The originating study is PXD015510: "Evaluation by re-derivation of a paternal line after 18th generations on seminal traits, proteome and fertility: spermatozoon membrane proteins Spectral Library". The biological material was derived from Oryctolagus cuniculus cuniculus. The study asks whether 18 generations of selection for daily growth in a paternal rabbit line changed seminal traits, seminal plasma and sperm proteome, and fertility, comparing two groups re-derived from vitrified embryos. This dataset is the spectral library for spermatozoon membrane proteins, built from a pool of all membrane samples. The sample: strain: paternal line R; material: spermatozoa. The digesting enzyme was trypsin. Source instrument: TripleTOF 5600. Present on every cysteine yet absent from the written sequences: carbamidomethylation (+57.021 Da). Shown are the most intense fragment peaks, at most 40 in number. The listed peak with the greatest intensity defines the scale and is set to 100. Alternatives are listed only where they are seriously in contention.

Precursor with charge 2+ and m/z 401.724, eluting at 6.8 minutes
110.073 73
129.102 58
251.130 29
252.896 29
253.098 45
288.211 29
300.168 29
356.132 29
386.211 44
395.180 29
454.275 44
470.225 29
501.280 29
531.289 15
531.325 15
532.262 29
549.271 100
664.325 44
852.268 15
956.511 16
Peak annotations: 532.26 y4
Candidates:
#1 KAAELDR, probability 60%
Neutral mass: 801.433 Da